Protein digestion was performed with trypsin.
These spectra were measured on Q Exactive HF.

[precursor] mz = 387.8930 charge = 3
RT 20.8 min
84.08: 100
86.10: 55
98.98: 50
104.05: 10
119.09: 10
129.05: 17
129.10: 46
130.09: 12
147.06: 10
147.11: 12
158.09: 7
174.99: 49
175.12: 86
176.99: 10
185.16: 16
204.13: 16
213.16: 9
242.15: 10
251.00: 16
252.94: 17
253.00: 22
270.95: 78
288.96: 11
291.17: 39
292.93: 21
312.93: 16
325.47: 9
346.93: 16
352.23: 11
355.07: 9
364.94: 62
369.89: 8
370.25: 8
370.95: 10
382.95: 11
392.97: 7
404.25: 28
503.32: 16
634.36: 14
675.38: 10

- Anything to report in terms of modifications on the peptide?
  None to report.

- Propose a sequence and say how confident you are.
  KGDKVMVISGK [99%]

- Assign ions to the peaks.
  immonium K-NH3 at 84.08, immonium L/I at 86.10, immonium M at 104.05, y(1)-H2O at 129.10, y(1)-NH3 at 130.09, y(1) at 147.11, y(2) at 204.13, y(3) at 291.17, y(4) at 404.25, y(5) at 503.32, y(6) at 634.36

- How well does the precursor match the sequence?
  Using the theoretical m/z of 387.8935, one obtains an error of -1.3 ppm.

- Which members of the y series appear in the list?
  y1, y2, y3, y4, y5 and y6.